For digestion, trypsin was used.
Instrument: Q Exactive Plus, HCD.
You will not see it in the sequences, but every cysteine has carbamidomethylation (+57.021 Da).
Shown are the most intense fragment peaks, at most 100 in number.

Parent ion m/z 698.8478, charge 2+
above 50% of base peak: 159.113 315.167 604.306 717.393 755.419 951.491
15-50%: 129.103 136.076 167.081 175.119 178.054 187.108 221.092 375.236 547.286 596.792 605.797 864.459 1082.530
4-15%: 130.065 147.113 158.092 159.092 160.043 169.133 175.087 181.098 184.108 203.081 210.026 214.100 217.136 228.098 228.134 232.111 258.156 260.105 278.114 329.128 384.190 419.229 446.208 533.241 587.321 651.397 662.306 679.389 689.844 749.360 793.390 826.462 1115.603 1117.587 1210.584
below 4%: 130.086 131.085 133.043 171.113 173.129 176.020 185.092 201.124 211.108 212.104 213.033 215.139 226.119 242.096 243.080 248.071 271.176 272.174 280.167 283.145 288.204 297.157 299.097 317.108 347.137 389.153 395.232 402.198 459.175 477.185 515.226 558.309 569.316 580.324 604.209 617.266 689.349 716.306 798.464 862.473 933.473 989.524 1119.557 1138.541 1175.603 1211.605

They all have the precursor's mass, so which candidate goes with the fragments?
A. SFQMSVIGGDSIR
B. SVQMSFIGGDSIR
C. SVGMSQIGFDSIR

B
Looking at matched b and y ions, we get 7 for A, 16 for B and 6 for C.

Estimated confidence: almost certain, 99%
Explained peaks:
158.092  y1-NH3+
159.113  a2+
171.113  internal IG
173.129  internal SI-CO
175.119  y1+
187.108  b2+
201.124  internal SI
228.134  internal VQ
232.111  internal QM-CO
260.105  internal QM
271.176  y2-NH3+
288.204  y2+
297.157  b3-H2O+
315.167  b3+
317.108  internal GGDS
329.128  internal QMS-H2O
347.137  internal QMS
375.236  y3+
446.208  b4+
515.226  b5-H2O+
533.241  b5+
547.286  y5+
596.792  y11-H2O++
604.306  y6+
605.797  y11++
689.844  prec-H2O++
717.393  y7+
793.390  b7+
864.459  y8+
933.473  y9-H2O+
951.491  y9+
1082.530  y10+
1210.584  y11+